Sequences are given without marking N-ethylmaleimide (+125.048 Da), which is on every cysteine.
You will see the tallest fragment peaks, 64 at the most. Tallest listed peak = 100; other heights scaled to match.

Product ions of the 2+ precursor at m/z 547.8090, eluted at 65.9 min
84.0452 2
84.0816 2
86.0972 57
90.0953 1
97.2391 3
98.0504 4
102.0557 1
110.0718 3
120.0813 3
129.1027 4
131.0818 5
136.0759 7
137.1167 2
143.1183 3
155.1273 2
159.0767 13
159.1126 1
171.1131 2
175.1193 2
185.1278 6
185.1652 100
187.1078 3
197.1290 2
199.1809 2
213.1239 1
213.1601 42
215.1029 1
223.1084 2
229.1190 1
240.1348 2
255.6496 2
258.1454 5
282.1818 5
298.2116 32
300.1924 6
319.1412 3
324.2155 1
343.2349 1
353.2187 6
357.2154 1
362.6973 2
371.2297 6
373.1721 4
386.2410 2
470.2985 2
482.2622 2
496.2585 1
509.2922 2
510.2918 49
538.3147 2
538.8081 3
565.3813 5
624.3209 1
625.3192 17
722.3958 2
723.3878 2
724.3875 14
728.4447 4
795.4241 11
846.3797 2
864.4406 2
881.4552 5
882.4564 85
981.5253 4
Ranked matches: {"LVSAVDPDLR[Label:13C(6)15N(4)]": 0.99}
Theoretical neutral mass: 1093.6007 Da
Precursor error: +2.5 ppm
Share of listed intensity explained: 86%
Backbone bonds with an ion: 8 of 9
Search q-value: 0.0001
Protein match: LD05247p (Dmel\CG8839, Q7K2E1)
Residues: 316-325
Measured neutral mass: 1093.603 Da
Order not fixed by the main ion series: P7-D8
Assigned peaks: imm. L/I at 86.0972, internal SA-CO at 131.0818, internal AV-CO at 143.1183, internal SA at 159.0767, internal VS-CO at 159.1126, internal AV at 171.1131, y1 at 185.1278, a2 at 185.1652, internal VS at 187.1078, b2 at 213.1601, internal VD at 215.1029, internal DL at 229.1190, internal VSA-H2O at 240.1348, internal VSA at 258.1454, b3-H2O at 282.1818, y2 at 298.2116, b3 at 300.1924, a4 at 343.2349, b4-H2O at 353.2187, internal VSAV at 357.2154, y6++ at 362.6973, b4 at 371.2297, internal SAVD at 373.1721, b5 at 470.2985, y9-H2O++ at 482.2622, y4 at 510.2918, precursor-H2O++ at 538.8081, y5 at 625.3192, y6 at 724.3875, y7 at 795.4241, y8-H2O at 864.4406, y8 at 882.4564, y9 at 981.5253

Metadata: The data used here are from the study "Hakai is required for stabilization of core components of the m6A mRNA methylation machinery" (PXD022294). Sample origin: Drosophila melanogaster. Sample details: strain: S2R+; material: cells; silac mix: Hakai knockdown (heavy) vs lacZ control knockdown (light), forward. Digest: trypsin. Spectra were recorded on Q Exactive Plus using HCD fragmentation.